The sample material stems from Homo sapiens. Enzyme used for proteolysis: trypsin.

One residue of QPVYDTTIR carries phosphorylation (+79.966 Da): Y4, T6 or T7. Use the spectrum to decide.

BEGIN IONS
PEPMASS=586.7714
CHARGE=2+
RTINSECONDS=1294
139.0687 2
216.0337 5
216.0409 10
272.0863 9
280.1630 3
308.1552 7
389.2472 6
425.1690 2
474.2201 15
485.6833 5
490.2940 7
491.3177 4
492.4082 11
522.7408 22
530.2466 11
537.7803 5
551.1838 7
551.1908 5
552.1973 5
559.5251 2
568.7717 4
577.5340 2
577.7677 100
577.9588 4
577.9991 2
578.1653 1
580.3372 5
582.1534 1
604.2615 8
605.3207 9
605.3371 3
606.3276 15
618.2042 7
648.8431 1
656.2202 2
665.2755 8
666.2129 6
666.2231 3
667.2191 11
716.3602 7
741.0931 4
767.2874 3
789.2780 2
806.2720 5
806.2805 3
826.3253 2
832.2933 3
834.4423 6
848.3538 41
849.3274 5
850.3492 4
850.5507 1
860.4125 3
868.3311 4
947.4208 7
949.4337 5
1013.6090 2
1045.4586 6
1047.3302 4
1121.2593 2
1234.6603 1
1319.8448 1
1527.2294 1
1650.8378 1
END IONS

The peptide is QPVY(+79.97)DTTIR; the site is Y4. The signal assigned to y4 at 490.2940 and y5 at 605.3207 is compatible with Y4 and not with T6. When tested against y3 at 389.2472, y4 at 490.2940 and y5 at 605.3207, the placement at Y4 holds and the placement at T7 does not.

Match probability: 99%
Matched peaks: imm(Y(ph)) at 216.0409, b3-NH3 at 308.1552, y3 at 389.2472, y7++ at 474.2201, y4 at 490.2940, y8++ at 522.7408, parent-H3PO4++ at 537.7803, b4-NH3 at 551.1908, parent-H2O++ at 577.7677, y5 at 605.3207, b5-NH3 at 666.2129, y6 at 848.3538, y7 at 947.4208